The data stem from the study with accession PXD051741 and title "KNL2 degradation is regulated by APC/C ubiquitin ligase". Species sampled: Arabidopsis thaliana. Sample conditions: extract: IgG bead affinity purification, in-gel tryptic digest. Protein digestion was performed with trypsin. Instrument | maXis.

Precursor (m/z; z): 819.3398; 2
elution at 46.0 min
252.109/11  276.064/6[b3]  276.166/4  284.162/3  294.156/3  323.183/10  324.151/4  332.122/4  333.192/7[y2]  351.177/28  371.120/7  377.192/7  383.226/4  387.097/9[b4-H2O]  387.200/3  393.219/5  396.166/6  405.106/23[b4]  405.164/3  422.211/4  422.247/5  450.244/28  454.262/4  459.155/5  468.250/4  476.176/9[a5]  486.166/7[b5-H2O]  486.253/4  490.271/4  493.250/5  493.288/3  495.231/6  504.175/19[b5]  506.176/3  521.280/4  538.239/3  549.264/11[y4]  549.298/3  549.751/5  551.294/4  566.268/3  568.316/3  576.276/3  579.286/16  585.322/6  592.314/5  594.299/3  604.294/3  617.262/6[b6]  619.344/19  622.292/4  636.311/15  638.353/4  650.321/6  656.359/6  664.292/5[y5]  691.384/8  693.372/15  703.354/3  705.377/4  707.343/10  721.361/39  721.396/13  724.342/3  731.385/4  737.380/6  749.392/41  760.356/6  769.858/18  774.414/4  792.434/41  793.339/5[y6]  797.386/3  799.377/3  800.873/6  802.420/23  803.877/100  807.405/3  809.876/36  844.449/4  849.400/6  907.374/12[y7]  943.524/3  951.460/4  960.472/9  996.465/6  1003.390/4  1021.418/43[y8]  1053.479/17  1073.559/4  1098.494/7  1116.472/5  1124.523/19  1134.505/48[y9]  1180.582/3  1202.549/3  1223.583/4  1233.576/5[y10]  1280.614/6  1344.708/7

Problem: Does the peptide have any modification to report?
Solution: No modifications to list.

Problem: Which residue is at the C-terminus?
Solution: Lysine [K].

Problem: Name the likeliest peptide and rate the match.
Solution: DGCEVINNEDSEWK
P(correct): 0.99

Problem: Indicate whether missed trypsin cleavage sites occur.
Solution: There are none.

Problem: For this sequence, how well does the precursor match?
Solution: Calculation gives m/z 819.3410, hence an error of -1.5 ppm.